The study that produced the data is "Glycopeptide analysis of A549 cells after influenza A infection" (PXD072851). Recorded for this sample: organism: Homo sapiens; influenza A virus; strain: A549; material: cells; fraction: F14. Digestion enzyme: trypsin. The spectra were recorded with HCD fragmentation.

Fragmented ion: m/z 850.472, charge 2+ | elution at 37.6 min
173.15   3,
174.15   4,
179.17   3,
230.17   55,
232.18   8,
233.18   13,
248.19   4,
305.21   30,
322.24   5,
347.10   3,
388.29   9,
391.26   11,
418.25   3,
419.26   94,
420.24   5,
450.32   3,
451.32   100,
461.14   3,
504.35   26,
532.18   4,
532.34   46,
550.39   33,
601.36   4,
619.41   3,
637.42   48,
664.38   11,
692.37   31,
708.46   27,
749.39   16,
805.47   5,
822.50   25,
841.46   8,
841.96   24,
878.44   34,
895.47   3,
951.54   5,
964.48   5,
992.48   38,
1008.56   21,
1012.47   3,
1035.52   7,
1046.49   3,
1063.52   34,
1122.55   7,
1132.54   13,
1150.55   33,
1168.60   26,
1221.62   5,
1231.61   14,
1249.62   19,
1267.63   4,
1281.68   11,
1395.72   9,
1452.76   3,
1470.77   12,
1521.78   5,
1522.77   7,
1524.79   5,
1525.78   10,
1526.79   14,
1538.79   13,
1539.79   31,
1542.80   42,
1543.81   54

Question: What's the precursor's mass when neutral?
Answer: Take the m/z, subtract 1.00728, multiply what remains by 2, and you get 1698.929 Da.

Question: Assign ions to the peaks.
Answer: 451.32 (y1) | 550.39 (y2) | 637.42 (y3) | 708.46 (y4) | 822.50 (y5) | 951.54 (y6) | 1008.56 (y7) | 1168.60 (y8) | 1281.68 (y9) | 419.26 (b1) | 532.34 (b2) | 692.37 (b3) | 749.39 (b4) | 878.44 (b5) | 992.48 (b6) | 1063.52 (b7) | 1150.55 (b8) | 1249.62 (b9) | 619.41 (y3-18) | 805.47 (y5-17) | 1046.49 (b7-17) | 1132.54 (b8-18) | 1231.61 (b9-18) | 391.26 (a1) | 504.35 (a2) | 664.38 (a3) | 964.48 (a6) | 1035.52 (a7) | 1122.55 (a8) | 1221.62 (a9) | 841.46 (precursor-18^2) | 841.96 (precursor-17^2) | 347.10 (C(+57.02)GE internal) | 461.14 (C(+57.02)GEN internal) | 305.21 (intact tag)

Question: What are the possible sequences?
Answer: (+304.21)-NIC(+57.02)GENASVK(+304.21)
Posterior probability: 99%
Other contenders: n/a

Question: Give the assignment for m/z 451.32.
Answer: That's y1 at m/z 451.32, in other words the last residue (K), charge 1+.

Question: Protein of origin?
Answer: Phosphatidylinositol 4-phosphate 3-kinase C2 domain-containing subunit alpha (PIK3C2A, O00443, Homo sapiens), residues 416 to 425.

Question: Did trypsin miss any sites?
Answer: Zero missed sites.